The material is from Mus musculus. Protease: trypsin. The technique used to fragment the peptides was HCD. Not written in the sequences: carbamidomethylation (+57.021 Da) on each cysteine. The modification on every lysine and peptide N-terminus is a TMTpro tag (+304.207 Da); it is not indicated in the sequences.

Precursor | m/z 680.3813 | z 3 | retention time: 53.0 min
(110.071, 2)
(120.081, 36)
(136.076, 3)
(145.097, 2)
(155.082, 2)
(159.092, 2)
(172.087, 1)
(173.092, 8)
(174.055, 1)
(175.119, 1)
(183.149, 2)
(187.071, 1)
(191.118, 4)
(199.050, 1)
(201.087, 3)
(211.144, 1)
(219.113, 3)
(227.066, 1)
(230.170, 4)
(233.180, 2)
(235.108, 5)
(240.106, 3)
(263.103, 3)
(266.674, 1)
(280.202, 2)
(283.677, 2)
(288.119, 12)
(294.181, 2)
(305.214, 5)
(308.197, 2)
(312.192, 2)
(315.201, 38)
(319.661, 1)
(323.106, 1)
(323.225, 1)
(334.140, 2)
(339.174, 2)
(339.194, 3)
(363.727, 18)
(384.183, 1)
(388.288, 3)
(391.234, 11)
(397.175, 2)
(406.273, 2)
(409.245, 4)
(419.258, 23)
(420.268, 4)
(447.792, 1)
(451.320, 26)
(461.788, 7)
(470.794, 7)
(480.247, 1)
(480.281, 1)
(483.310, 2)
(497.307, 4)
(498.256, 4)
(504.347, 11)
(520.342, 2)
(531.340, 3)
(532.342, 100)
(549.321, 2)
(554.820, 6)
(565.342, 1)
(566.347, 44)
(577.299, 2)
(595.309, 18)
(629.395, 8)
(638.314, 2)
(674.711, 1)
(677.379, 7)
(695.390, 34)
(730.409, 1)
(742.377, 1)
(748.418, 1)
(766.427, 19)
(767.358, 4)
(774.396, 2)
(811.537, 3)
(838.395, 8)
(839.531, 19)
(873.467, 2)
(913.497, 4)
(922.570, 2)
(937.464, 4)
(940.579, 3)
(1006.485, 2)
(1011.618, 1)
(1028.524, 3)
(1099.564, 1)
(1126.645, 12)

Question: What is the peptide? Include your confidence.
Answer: NLPPLTADFAEDK, probability 99%

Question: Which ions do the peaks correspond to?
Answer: 120.08 is immonium F | 145.10 is internal TA-CO | 155.08 is internal TA-H2O | 173.09 is internal TA | 183.15 is internal LP-CO | 187.07 is internal AD | 191.12 is internal FA-CO | 201.09 is internal AE | 211.14 is internal LP | 219.11 is internal FA | 235.11 is internal DF-CO | 263.10 is internal DF | 283.68 is y2++ | 288.12 is internal TAD | 294.18 is internal PLT-H2O | 305.21 is cleaved tag | 308.20 is internal LPP | 312.19 is internal PLT | 334.14 is internal ADF | 339.19 is y3-H2O++ | 409.25 is internal PPLT | 419.26 is b1 | 451.32 is y1 | 480.28 is internal PPLTA | 498.26 is internal PLTAD | 504.35 is a2 | 532.34 is b2 | 549.32 is y2-NH3 | 566.35 is y2 | 595.31 is internal PPLTAD | 629.40 is b3 | 674.71 is parent-NH3+++ | 677.38 is y3-H2O | 695.39 is y3 | 748.42 is y4-H2O | 766.43 is y4 | 811.54 is a5 | 839.53 is b5 | 913.50 is y5 | 922.57 is b6-H2O | 940.58 is b6 | 1011.62 is b7 | 1028.52 is y6 | 1099.56 is y7 | 1126.65 is b8

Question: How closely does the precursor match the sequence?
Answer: Using the theoretical m/z of 680.3817, one obtains an error of -0.6 ppm.

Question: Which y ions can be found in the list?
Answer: y1, y2, y3, y4, y5, y6 and y7.

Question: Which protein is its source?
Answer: Albumin (ALB, P02769, Bos taurus), residues 324 to 336.

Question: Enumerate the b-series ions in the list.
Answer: b1, b2, b3, b5, b6, b7 and b8.